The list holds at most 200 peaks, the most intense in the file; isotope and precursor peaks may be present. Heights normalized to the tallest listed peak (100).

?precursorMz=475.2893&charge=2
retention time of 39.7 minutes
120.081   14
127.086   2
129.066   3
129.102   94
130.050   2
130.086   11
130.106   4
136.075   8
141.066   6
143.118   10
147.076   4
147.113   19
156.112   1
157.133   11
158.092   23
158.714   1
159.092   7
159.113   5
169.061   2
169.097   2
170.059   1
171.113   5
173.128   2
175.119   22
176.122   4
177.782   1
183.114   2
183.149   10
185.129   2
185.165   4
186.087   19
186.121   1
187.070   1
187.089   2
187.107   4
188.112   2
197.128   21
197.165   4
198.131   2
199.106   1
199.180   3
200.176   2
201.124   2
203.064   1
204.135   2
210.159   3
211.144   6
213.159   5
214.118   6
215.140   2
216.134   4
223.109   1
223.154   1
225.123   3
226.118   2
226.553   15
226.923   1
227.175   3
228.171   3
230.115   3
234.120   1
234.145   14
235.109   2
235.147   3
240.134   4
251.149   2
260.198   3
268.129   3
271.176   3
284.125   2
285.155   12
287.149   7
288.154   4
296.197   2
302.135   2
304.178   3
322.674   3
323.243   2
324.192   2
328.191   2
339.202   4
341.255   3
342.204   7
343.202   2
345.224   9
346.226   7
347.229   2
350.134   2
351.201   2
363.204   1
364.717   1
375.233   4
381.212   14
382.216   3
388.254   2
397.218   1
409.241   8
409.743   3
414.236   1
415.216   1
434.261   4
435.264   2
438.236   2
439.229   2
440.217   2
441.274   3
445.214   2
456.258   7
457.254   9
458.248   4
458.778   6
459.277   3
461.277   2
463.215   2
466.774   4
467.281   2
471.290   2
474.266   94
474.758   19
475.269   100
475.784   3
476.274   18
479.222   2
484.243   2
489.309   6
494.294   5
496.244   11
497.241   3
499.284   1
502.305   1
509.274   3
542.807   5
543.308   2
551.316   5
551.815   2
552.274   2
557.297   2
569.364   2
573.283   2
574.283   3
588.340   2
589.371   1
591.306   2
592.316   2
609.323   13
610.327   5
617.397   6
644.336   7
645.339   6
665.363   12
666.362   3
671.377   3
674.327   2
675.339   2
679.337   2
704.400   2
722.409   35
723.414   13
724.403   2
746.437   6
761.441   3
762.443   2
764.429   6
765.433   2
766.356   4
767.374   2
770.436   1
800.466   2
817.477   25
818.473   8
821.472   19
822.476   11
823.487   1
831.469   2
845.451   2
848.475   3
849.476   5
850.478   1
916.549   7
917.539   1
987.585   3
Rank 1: KVILDFSK
Chance of being right: 99%
Formula: C45H76N10O12
Precursor error: -0.4 ppm
Bonds covered: 7 of 7
Source protein: Anti-sigma factor antagonist (Ferpe_0996, H9UC62)
Position in protein: 41-48
Taxon: Fervidobacterium pennivorans
Measured neutral mass: 948.564 Da
Order not fixed by the main ion series: none
Peak identities: immonium F (120.081) | y(1)-H2O (129.102) | y(1)-NH3 (130.086) | y(1)-H2O isotope (130.106) | y(1) (147.113) | a(2) (200.176) | b(2)-H2O (210.159) | b(2)-NH3 (211.144) | y(2)-H2O (216.134) | b(2) (228.171) | y(2) (234.145) | y(2) isotope (235.147) | b(3)-H2O (323.243) | b(3) (341.255) | internal ILD (342.204) | internal DFS (350.134) | y(3)-H2O (363.204) | y(3) (381.212) | y(3) isotope (382.216) | internal VILD (441.274) | parent-NH3++ (466.774) | y(4) (496.244) | b(5) (569.364) | y(5) (609.323) | y(5) isotope (610.327) | y(6)-H2O (704.400) | y(6) (722.409) | y(6) isotope (723.414) | y(7) (821.472) | y(7) isotope (822.476)
Probable co-eluting peptide: NAVLNSFGK/2 at m/z 475.26, with b(2) (186.087) | y(2) (204.135) | b(3) (285.155) | y(3) (351.201) | y(4) (438.236) | y(5) (552.274) | y(6) (665.363) | y(7) (764.429)

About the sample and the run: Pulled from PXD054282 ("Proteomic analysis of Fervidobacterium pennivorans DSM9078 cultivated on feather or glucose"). Derived from Fervidobacterium pennivorans DSM 9078. Sample details: strain: DSM 9078; genome: CP003260. Proteolytic enzyme: trypsin. What were the spectra measured on? Orbitrap Exploris 480.